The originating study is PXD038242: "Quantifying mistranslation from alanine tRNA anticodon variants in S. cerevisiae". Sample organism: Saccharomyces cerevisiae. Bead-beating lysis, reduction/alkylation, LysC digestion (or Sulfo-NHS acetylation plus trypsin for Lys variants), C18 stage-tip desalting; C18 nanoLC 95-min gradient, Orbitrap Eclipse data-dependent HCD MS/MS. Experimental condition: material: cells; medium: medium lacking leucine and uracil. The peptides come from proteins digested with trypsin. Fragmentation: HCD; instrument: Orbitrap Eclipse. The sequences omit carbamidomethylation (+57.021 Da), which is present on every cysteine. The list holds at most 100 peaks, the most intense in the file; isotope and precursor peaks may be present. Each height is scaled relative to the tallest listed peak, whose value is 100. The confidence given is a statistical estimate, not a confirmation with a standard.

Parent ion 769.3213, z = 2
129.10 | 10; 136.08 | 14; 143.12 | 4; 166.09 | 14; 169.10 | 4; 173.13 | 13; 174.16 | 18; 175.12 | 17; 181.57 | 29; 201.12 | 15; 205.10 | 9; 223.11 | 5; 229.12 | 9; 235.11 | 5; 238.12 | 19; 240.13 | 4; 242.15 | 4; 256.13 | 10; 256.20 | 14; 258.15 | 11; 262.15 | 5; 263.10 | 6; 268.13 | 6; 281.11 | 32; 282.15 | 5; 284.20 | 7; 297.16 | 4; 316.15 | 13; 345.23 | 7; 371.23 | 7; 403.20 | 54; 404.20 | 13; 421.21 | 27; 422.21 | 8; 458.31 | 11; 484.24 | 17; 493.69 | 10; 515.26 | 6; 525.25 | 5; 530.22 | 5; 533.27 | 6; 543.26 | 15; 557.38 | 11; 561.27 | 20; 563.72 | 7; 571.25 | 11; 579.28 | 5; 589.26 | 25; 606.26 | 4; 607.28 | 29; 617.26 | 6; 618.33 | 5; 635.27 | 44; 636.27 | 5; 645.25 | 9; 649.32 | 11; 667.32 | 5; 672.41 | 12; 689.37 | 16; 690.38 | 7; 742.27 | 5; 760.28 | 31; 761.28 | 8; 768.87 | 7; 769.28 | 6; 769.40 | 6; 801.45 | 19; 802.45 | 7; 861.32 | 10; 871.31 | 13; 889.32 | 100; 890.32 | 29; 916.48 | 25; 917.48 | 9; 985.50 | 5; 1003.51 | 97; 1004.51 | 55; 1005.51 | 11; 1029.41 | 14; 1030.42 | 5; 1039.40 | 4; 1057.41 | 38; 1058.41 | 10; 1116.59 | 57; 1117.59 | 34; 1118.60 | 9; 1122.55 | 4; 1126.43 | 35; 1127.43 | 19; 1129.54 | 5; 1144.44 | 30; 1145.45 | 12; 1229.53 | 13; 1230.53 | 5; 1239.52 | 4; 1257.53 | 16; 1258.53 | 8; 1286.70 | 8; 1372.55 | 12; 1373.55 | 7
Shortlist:
#1 EREDDDEPASLDF - 99%
Monoisotopic mass: 1536.6216 Da
Error: +4.2 ppm
Intensity explained: 38%
Backbone bonds with an ion: 9 of 12
Species: Saccharomyces cerevisiae
Observed mass: 1536.628 Da
Matched peaks: 166.09 [y1] | 281.11 [y2] | 649.32 [y6] | 530.22 [b4] | 645.25 [b5] | 760.28 [b6] | 889.32 [b7] | 493.69 [b8^2] | 1057.41 [b9] | 1144.44 [b10] | 1257.53 [b11] | 1372.55 [b12] | 263.10 [y2-H2O] | 742.27 [b6-H2O] | 871.31 [b7-H2O] | 1039.40 [b9-H2O] | 1126.43 [b10-H2O] | 563.72 [b10-H2O^2] | 1239.52 [b11-H2O] | 861.32 [a7] | 1029.41 [a9] | 1229.53 [a11] | 238.12 [internal PAS-H2O] | 256.13 [internal PAS] | 316.15 [internal SLD] | 484.24 [internal PASLD] | 761.28 [b6 13C] | 890.32 [b7 13C] | 1030.42 [a9 13C] | 1058.41 [b9 13C] | 1127.43 [b10-H2O 13C] | 1145.45 [b10 13C] | 1230.53 [a11 13C] | 1258.53 [b11 13C] | 1373.55 [b12 13C]